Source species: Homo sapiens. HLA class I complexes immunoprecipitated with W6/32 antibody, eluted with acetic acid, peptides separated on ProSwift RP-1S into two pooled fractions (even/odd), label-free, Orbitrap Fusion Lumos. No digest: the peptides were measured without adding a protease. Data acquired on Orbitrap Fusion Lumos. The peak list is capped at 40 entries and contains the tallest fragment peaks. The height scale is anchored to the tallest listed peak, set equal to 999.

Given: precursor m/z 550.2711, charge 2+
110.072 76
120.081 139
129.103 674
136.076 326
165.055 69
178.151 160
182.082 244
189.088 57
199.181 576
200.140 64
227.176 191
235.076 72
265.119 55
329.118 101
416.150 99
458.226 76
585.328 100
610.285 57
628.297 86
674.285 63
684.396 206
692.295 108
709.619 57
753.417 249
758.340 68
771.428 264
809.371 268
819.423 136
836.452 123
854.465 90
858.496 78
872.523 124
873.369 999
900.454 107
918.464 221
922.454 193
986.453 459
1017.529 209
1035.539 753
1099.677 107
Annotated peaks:
182.082 y1
329.118 y2
416.150 y3
758.340 y6
873.369 y7
986.453 y8
227.176 b2
585.328 b5
684.396 b6
771.428 b7
918.464 b8
265.119 y2-CH4SO
809.371 y7-CH4SO
922.454 y8-CH4SO
753.417 b7-H2O
854.465 b8-CH4SO
900.454 b8-H2O
199.181 a2
235.076 int(SM[Oxidation])
458.226 int(DKDV)
136.076 Imm-Y
Ranked matches: {"LLDKDVSM[Oxidation]Y": "99%"}
PTMs: oxidation on M8 | Monoisotopic mass: 1098.5267 Da | Precursor error: +0.8 ppm | Explained intensity: 61% | Backbone bonds with an ion: 7 of 8 | Source protein: Homeobox protein CDX-2 (CDX2, Q99626) | Position in protein: 6-14 | Protein's organism: Homo sapiens | Order not shown by the fragments: K4-D5